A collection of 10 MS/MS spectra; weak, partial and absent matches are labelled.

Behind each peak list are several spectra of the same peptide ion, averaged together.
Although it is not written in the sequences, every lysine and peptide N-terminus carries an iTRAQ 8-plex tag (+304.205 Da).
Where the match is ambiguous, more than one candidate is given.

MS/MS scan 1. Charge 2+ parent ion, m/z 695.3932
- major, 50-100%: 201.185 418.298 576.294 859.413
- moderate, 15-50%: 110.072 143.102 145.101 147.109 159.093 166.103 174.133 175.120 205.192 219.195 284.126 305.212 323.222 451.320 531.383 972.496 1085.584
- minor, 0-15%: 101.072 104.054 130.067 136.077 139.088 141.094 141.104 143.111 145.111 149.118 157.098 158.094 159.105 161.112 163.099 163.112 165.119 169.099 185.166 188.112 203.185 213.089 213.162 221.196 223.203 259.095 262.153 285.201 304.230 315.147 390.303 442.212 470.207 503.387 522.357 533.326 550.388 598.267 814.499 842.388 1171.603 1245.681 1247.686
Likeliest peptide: LIPADWQSR
Estimated confidence: 0.99
Other contenders: n/a
Peak assignments: Q immonium 101.072 | y1-NH3+ 158.094 | W immonium 159.093 | y1+ 175.120 | y2+ 262.153 | PAD internal 284.126 | whole tag 305.212 | a1+ 390.303 | b1+ 418.298 | PADW internal 470.207 | a2+ 503.387 | b2+ 531.383 | y4+ 576.294 | PADWQ internal 598.267 | b5+ 814.499 | y7-NH3+ 842.388 | y7+ 859.413 | y8+ 972.496

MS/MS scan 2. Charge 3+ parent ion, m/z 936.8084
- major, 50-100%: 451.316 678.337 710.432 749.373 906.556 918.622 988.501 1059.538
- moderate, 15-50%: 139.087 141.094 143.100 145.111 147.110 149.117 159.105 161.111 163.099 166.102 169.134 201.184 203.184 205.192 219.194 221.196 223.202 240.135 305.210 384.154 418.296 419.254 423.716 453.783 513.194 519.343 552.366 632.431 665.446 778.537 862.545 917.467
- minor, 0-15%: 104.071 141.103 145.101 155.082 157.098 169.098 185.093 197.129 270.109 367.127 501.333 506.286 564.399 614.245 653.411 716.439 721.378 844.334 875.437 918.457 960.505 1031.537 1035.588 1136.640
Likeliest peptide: NSGDAPAAAPGNN[+0.9840]ETTEPVGTTK
Estimated confidence: 0.55
Other contenders: NSGDAPAAAPGN[+0.9840]NETTEPVGTTK 0.45
Peak assignments (top candidate): AP-CO internal 141.103 | PG internal 155.082 | VG internal 157.098 | AP internal 169.098 | PV-CO internal 169.134 | PV internal 197.129 | APA internal 240.135 | whole tag 305.210 | PGNN[+0.9840] internal 384.154 | b1+ 419.254 | y1+ 451.316 | y6++ 453.783 | b2+ 506.286 | PGNN[+0.9840]E internal 513.194 | y2+ 552.366 | PGNN[+0.9840]ET internal 614.245 | y3+ 653.411 | b4+ 678.337 | y4+ 710.432 | a5+ 721.378 | b5+ 749.373 | y14++ 875.437 | y6+ 906.556 | b7+ 917.467 | b7+ 13C 918.457 | a8+ 960.505 | b8+ 988.501 | a9+ 1031.537 | y7+ 1035.588 | b9+ 1059.538 | y8+ 1136.640

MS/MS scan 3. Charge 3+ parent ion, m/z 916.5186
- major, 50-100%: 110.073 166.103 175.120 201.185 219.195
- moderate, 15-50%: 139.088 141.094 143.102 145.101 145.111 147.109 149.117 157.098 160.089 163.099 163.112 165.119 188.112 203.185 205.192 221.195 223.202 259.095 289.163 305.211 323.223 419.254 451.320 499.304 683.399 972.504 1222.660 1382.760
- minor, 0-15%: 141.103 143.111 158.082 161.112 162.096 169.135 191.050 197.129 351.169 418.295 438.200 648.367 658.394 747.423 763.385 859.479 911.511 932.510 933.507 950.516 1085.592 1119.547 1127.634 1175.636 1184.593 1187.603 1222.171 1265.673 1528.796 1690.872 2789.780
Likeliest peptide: NSGAELGKPVTIGNNVWIGGR
Estimated confidence: 0.90
Other contenders: n/a
Peak assignments: y1+ 175.120 | y3+ 289.163 | whole tag 305.211 | b1+ 419.254 | b8++ 683.399 | b5+ 763.385 | b7+ 933.507 | y9+ 972.504 | y10+ 1085.592 | y13+ 1382.760

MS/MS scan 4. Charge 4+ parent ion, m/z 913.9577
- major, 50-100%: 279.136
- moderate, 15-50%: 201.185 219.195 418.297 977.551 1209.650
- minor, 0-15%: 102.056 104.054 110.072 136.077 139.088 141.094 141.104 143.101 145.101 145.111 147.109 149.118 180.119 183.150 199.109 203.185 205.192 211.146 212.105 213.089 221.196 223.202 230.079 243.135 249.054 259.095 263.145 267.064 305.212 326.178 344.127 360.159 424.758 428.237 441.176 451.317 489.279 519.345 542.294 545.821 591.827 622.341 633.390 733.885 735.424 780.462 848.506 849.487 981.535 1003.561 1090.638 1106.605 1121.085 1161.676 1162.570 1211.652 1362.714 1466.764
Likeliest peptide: LTNFSNLDPDMLNKPFDPNNDYSIPY
Estimated confidence: 0.90
Other contenders: n/a
Peak assignments: M immonium 104.054 | Y immonium 136.077 | y2+ 279.136 | whole tag 305.212 | LDP internal 326.178 | PDM internal 344.127 | DML internal 360.159 | b1+ 418.297 | DPNN internal 441.176 | b2+ 519.345 | b3+ 633.390 | b4+ 780.462 | b5-H2O+ 849.487 | b6+ 981.535 | PDMLNK internal 1003.561 | b14++ 1106.605 | b8+ 1209.650

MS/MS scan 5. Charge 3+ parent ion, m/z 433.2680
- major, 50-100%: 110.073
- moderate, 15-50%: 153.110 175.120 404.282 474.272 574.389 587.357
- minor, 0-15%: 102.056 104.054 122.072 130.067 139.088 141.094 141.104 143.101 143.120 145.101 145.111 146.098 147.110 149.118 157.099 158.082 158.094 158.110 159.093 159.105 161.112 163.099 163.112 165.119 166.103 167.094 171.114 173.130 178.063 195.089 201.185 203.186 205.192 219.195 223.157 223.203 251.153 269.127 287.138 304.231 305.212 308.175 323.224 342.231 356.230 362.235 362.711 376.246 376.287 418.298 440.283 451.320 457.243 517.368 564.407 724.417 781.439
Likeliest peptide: VLGHLGLER
Estimated confidence: 0.99
Other contenders: n/a
Peak assignments: E immonium 102.056 | H immonium 110.073 | LG-CO internal 143.120 | y1-NH3+ 158.094 | GH-CO internal 167.094 | LG internal 171.114 | y1+ 175.120 | GH internal 195.089 | HL-CO internal 223.157 | HL internal 251.153 | y2-NH3+ 287.138 | whole tag 305.212 | LGH internal 308.175 | b4++ 356.230 | y6++ 362.711 | a1+ 376.287 | b1+ 404.282 | y4-NH3+ 457.243 | y4+ 474.272 | b2+ 517.368 | b3+ 574.389 | y5+ 587.357 | y6+ 724.417 | y7+ 781.439

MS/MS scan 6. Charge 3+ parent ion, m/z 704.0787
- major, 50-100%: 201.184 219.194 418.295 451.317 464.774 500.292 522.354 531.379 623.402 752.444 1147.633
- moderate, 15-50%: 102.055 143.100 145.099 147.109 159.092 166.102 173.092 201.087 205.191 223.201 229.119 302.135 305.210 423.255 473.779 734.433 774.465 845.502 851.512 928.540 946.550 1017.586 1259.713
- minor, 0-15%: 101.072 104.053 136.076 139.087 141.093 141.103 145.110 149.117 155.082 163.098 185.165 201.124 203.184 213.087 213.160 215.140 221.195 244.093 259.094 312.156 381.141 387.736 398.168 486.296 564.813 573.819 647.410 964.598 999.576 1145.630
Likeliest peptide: LIDQATAEIVETAK
Estimated confidence: 0.99
Other contenders: n/a
Peak assignments: Q immonium 101.072 | E immonium 102.055 | AT-CO internal 145.099 | AT-H2O internal 155.082 | AT internal 173.092 | IV-CO internal 185.165 | AE internal 201.087 | ID-CO internal 201.124 | IV internal 213.160 | ID internal 229.119 | DQ internal 244.093 | TAE internal 302.135 | whole tag 305.210 | b1+ 418.295 | y1+ 451.317 | y2+ 522.354 | b2+ 531.379 | y3+ 623.402 | y4-H2O+ 734.433 | y4+ 752.444 | b4+ 774.465 | b5+ 845.502 | y5+ 851.512 | b6-H2O+ 928.540 | b6+ 946.550 | y6+ 964.598 | b7-H2O+ 999.576 | b7+ 1017.586 | b9+ 1259.713

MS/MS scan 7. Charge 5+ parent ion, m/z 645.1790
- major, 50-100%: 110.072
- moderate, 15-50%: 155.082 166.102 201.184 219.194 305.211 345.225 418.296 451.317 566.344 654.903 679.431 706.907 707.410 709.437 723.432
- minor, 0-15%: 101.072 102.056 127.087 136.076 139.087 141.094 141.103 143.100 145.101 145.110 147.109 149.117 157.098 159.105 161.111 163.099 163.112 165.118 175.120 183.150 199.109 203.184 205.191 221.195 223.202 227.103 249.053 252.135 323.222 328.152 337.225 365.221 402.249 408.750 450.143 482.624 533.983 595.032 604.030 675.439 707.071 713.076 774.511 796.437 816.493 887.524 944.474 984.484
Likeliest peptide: LIDKTEHPGPLPETVVAHLDK
Estimated confidence: 0.99
Other contenders: n/a
Peak assignments: E immonium 102.056 | H immonium 110.072 | PGP internal 252.135 | whole tag 305.211 | PET internal 328.152 | PGPL internal 365.221 | y4++ 408.750 | b1+ 418.296 | y1+ 451.317 | b7+++ 482.624 | b9+++ 533.983 | y2+ 566.344 | b11+++ 604.030 | b6++ 654.903 | y3+ 679.431 | y10++ 706.907 | y10++ 13C 707.410 | b14+++ 713.076 | b7++ 723.432 | y4+ 816.493 | y5+ 887.524

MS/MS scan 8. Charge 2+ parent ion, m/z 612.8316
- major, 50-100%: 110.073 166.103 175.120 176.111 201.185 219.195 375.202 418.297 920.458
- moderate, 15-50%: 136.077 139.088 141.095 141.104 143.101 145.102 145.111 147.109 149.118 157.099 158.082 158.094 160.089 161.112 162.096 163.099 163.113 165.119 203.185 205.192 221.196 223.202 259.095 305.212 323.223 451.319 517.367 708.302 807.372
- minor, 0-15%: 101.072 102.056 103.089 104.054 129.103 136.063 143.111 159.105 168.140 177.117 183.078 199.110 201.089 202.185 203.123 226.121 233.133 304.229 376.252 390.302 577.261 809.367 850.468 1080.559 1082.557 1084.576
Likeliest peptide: IVMSDAER
Estimated confidence: 0.99
Other contenders: n/a
Peak assignments: E immonium 102.056 | M immonium 104.054 | y1-NH3+ 158.094 | y1+ 175.120 | whole tag 305.212 | y3+ 375.202 | a1+ 390.302 | b1+ 418.297 | b2+ 517.367 | y5+ 577.261 | y6+ 708.302 | y7+ 807.372 | b5+ 850.468

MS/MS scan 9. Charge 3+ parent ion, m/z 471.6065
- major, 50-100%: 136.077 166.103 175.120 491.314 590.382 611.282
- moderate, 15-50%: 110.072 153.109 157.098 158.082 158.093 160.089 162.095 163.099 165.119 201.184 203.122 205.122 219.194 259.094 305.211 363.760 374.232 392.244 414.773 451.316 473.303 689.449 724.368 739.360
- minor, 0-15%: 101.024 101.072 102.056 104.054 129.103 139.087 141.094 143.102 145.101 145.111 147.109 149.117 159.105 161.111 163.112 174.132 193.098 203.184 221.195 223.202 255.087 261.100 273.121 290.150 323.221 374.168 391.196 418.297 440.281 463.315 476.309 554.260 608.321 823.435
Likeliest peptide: SVVVLGYTDR
Estimated confidence: 0.99
Other contenders: n/a
Peak assignments: Y immonium 136.077 | y1-NH3+ 158.093 | y1+ 175.120 | y2-NH3+ 273.121 | y2+ 290.150 | whole tag 305.211 | y3-NH3+ 374.168 | y3+ 391.196 | b1+ 392.244 | a2+ 463.315 | b2-H2O+ 473.303 | b2+ 491.314 | y4+ 554.260 | b3+ 590.382 | y5+ 611.282 | b4+ 689.449 | y6+ 724.368 | y7+ 823.435

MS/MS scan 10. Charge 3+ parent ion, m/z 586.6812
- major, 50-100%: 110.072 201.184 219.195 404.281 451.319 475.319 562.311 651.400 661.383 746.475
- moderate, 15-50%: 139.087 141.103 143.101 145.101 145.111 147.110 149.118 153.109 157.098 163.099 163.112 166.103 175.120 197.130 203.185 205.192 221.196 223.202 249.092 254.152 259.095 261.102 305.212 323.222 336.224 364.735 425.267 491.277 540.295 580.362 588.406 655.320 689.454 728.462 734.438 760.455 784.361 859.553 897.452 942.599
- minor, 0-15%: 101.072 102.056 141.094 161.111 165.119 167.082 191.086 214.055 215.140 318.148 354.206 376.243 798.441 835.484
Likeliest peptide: VALTGLTM[+15.9949]AEK
Estimated confidence: 0.99
Other contenders: n/a
Peak assignments: E immonium 102.056 | whole tag 305.212 | b1+ 404.281 | y1+ 451.319 | b2+ 475.319 | y2+ 580.362 | b3+ 588.406 | y3+ 651.400 | b4+ 689.454 | b5-H2O+ 728.462 | y4-CH4SO+ 734.438 | b5+ 746.475 | y4+ 798.441 | y5-CH4SO+ 835.484 | b6+ 859.553 | b7-H2O+ 942.599

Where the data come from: The sample under study is from Escherichia coli. Fragmentation method: HCD.